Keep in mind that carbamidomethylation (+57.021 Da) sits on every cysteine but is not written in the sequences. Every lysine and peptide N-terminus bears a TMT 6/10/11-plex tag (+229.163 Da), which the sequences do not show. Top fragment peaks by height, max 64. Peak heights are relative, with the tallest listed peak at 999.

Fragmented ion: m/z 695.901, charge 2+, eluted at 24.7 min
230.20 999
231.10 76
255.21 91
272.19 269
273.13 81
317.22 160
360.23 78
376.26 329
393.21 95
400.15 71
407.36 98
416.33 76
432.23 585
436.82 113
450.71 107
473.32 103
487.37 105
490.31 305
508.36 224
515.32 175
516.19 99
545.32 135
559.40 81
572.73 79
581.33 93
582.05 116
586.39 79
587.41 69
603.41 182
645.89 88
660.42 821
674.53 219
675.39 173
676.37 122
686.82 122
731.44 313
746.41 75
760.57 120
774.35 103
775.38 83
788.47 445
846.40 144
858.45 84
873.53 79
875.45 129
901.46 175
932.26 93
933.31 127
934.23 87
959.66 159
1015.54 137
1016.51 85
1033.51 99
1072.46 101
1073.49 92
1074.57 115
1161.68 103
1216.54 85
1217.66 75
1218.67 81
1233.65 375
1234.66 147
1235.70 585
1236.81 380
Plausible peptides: {"SDIDQINK": 0.99}
Modified residues: only the fixed ones; Molecular formula: C54[13C]8H105N13[15N]2O20; Calculated mass: 1389.7869 Da; Share of listed intensity explained: 40%; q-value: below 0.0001; Source protein: Cyclin-dependent kinase 11B (Cdk11b, P24788); Organism: Mus musculus
Annotated peaks:
m/z 317.22: b1
m/z 376.26: y1
m/z 432.23: b2
m/z 473.32: y2-NH3
m/z 490.31: y2
m/z 545.32: b3
m/z 586.39: y3-NH3
m/z 603.41: y3
m/z 660.42: b4
m/z 686.82: p-H2O++
m/z 731.44: y4
m/z 788.47: b5
m/z 846.40: y5
m/z 873.53: a6
m/z 901.46: b6
m/z 959.66: y6
m/z 1015.54: b7
m/z 1016.51: b7 M+1
m/z 1074.57: y7

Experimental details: The specimen is from Mus musculus. The protease here was trypsin. Instrument = Orbitrap Eclipse. The fragment scans are low resolution (about ±0.5 m/z).